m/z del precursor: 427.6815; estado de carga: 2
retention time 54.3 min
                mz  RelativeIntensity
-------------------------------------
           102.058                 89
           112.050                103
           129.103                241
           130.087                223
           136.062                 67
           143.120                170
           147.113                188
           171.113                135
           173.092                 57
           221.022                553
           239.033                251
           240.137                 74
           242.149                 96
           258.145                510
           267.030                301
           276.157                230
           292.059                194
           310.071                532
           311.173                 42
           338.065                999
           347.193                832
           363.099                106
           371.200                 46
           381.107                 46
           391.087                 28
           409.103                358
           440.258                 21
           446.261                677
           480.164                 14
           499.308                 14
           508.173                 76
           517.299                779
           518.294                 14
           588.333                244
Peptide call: C(+47.98)DAAVAEK (85%)
Molecular formula: C32H55N9O16S | Explained intensity: 83% | Backbone bonds with an ion: 6 of 7
Ion assignments: 338.065 is b3, 347.193 is y3, 517.299 is y5, 446.261 is y4, 310.071 is a3, 258.145 is y2-H2O, 409.103 is b4, 267.030 is b2, 239.033 is a2, 588.333 is y6, 129.103 is y1-H2O, 276.157 is y2, 130.087 is y1-NH3, 147.113 is y1, 143.120 is int AV-CO, 171.113 is int AV, 242.149 is int AAV, 508.173 is b5, 381.107 is a4, 391.087 is b4-H2O

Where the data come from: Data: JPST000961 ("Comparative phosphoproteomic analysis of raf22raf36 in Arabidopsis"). Organism of origin: Arabidopsis thaliana. Digest: trypsin. Measurements were performed with TripleTOF 5600 as the instrument.